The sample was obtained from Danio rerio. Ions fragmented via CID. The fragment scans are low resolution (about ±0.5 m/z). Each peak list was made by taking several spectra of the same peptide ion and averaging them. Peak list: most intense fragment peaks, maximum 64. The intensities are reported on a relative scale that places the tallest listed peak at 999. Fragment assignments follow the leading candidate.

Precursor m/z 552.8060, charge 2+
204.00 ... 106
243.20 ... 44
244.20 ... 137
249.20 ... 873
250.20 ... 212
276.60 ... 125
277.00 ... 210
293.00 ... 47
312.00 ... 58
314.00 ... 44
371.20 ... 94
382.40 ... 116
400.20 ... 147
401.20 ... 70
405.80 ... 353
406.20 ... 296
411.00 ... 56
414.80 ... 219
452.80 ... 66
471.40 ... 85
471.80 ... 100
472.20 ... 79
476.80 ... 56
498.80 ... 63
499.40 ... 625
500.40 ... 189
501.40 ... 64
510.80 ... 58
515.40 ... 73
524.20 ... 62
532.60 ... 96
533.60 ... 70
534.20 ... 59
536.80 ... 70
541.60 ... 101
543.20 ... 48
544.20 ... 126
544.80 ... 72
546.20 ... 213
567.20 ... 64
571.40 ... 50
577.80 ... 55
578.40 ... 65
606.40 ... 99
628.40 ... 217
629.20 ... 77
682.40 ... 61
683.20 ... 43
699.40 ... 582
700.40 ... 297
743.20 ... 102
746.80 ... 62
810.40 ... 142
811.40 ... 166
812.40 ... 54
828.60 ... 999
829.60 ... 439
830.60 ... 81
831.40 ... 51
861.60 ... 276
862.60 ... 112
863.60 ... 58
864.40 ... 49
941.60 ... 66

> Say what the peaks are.
244.20 y2+, 249.20 a2+, 277.00 b2+, 382.40 y3-H2O+, 400.20 y3+, 406.20 b3+, 414.80 y7++, 499.40 y4+, 500.40 y4+ 13C, 606.40 b5+, 628.40 y5+, 682.40 y6-NH3+, 699.40 y6+, 700.40 y6+ 13C, 810.40 y7-H2O+, 811.40 y7-NH3+, 812.40 y7-NH3+ 13C, 828.60 y7+, 829.60 y7+ 13C, 861.60 b7+, 862.60 b7+ 13C

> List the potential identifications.
YIEAEVRPK
Assignment confidence: near certain

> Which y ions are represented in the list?
y2, y3, y4, y5, y6 and y7.

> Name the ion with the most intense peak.
The peak at m/z 828.60 is y7+: the last 7 residues (EAEVRPK), charge 1+.

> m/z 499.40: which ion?
The signal at m/z 499.40 is annotated y4+: the last 4 residues (VRPK), charge 1+.

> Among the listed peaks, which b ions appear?
b2, b3, b5 and b7.